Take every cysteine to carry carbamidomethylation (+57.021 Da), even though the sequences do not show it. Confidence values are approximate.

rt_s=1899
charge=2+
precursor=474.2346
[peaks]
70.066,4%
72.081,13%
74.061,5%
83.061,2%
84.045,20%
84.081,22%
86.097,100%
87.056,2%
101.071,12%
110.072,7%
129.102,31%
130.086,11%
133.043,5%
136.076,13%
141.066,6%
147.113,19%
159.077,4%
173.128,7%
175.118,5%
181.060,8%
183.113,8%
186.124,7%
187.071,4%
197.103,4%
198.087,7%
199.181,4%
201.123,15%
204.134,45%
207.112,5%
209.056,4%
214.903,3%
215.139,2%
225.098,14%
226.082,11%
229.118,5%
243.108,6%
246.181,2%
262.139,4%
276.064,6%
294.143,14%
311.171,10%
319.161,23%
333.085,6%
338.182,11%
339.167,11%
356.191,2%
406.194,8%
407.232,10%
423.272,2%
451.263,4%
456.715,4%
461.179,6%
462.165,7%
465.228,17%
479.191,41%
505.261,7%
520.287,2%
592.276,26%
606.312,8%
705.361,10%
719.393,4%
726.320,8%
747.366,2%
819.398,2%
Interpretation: QNLLCN[+0.9840]GK
Match confidence: high
Modifications: deamidation on N6 | Mass error: +0.5 ppm | Share of listed intensity explained: 70% | Bond coverage: 7 of 7 | Measured neutral mass: 946.455 Da
Peak annotations: 147.113 = y1+ +K | 204.134 = y2+ +G | 319.161 = y3+ +N[+0.9840] | 479.191 = y4+ +C | 592.276 = y5+ +L | 705.361 = y6+ +L | 819.398 = y7+ +N | 243.108 = b2+ +QN | 356.191 = b3+ +L | 129.102 = y1-H2O+ | 130.086 = y1-NH3+ | 186.124 = y2-H2O+ | 461.179 = y4-H2O+ | 462.165 = y4-NH3+ | 225.098 = b2-H2O+ | 226.082 = b2-NH3+ | 338.182 = b3-H2O+ | 339.167 = b3-NH3+ | 451.263 = b4-H2O+ | 726.320 = b6-H2O+ | 101.071 = a1+ | 465.228 = parent-H2O++ | 276.064 = internal CN[+0.9840] | 333.085 = internal CN[+0.9840]G | 84.045 = imm Q-NH3 | 84.081 = imm K-NH3 | 86.097 = imm L/I | 87.056 = imm N | 133.043 = imm C(cam)

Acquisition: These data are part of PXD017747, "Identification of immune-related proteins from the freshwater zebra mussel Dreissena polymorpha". Sample from Dreissena polymorpha. Peptides were produced with trypsin as the protease. MS instrument: Q Exactive HF.